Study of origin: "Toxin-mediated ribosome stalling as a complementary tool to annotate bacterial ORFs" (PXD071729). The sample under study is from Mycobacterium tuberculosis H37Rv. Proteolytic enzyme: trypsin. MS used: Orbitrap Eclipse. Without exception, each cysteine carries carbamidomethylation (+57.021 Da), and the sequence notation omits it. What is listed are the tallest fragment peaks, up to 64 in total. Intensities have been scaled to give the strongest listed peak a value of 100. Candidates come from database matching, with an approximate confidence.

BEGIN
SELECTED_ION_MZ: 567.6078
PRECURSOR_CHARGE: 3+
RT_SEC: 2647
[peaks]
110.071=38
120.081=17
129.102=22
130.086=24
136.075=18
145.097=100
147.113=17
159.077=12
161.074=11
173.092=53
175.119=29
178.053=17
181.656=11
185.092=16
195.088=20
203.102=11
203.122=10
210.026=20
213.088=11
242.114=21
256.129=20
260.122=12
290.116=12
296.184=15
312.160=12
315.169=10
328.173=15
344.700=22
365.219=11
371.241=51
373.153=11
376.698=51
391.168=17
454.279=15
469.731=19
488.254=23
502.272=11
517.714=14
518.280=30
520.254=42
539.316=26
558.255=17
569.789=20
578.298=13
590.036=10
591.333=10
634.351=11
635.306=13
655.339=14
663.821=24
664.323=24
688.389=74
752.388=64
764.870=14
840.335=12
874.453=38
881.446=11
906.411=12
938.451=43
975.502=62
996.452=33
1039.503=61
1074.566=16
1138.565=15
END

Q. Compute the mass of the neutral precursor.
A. 1699.802 Da, calculated as (m/z − 1.00728) × 3.

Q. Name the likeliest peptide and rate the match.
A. TATTGMVTGEPHM[Oxidation]PVR
How sure: 0.99
Also possible: nothing close

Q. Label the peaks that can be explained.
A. a2 (145.097) | y6-CH4SO (688.389) | y6 (752.388) | y9-CH4SO (975.502) | y9 (1039.503) | b2 (173.092) | y6^2+ (376.698) | y3 (371.241) | y8 (938.451) | y9^2+ (520.254) | H immonium (110.071) | y8-CH4SO (874.453) | y4 (518.280) | y1 (175.119) | y12^2+ iso1 (664.323) | y12^2+ (663.821) | y9-CH4SO^2+ (488.254) | y6-CH4SO^2+ (344.700) | b3-H2O (256.129) | y10^2+ (569.789) | y8^2+ (469.731) | TTGM internal (391.168) | y10-CH4SO (1074.566) | TT-H2O internal (185.092) | y4-CH4SO (454.279) | y10 (1138.565) | y5^2+ (328.173) | y5 (655.339) | y14^2+ (764.870) | y11^2+ (635.306) | TGM internal (290.116) | TG internal (159.077) | TT internal (203.102) | y5-CH4SO (591.333)

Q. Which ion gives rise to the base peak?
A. m/z 145.097 is a2: the first 2 residues (TA), charge 1+, minus CO.